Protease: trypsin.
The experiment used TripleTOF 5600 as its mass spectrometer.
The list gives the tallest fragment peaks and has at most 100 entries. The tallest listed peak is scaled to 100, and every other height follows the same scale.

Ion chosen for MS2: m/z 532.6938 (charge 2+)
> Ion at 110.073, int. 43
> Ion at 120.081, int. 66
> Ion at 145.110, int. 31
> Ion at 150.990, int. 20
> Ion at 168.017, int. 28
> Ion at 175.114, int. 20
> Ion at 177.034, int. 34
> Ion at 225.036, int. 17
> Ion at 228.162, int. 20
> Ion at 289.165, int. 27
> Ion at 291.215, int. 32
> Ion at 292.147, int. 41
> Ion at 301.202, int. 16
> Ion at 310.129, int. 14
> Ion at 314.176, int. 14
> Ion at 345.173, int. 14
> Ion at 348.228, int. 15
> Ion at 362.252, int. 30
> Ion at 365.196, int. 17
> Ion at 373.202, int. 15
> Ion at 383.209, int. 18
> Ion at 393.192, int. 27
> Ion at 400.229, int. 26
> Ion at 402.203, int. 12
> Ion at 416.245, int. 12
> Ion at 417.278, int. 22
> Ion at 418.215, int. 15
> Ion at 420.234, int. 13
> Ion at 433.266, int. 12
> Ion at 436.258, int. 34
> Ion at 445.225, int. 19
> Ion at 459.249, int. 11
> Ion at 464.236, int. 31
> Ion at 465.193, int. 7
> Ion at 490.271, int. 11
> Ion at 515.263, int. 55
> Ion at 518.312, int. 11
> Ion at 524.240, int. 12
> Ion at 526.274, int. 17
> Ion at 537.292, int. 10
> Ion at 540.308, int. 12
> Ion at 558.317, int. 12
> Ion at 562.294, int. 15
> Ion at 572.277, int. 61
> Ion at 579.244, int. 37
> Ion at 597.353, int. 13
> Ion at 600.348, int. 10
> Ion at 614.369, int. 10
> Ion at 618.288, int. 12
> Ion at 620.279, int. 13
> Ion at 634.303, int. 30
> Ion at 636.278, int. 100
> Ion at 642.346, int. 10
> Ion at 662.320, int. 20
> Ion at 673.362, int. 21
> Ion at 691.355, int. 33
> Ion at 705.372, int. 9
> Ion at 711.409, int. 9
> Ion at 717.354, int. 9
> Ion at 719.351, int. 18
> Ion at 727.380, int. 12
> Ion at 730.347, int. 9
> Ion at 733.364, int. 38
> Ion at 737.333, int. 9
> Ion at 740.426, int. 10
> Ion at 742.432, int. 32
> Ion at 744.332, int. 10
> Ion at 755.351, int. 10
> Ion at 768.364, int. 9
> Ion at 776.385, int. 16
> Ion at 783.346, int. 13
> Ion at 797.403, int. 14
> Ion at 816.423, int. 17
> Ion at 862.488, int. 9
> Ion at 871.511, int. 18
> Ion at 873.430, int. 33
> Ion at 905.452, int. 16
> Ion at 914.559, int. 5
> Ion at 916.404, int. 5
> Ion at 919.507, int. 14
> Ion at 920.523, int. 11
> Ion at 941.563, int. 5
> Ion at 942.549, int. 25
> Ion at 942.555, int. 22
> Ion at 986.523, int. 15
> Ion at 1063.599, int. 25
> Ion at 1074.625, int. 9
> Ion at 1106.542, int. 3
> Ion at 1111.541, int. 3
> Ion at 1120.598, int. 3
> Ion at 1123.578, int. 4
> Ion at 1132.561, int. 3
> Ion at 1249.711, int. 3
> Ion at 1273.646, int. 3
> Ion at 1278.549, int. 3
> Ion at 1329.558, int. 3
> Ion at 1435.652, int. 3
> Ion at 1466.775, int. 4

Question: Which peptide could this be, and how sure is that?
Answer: (+144.10)-M(+15.99)TADGFGGC(+45.99)
Probability: 99%

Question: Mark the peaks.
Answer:
- 120.08: F immonium
- 145.11: tag ion
- 168.02: y(1)
- 225.04: y(2)
- 292.15: b(1)
- 365.20: a(2)
- 393.19: b(2)
- 400.23: b(3)-CH4SO
- 464.24: b(3)
- 572.28: b(5)-CH4SO
- 636.28: b(5)
- 719.35: b(6)-CH4SO
- 755.35: a(6)
- 783.35: b(6)

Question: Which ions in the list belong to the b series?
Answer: b1, b2, b3, b5 and b6.

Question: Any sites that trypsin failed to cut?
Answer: No.

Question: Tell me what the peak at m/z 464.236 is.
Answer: m/z 464.236 is due to b(3), that is, the first 3 residues (MTA), charge 1+.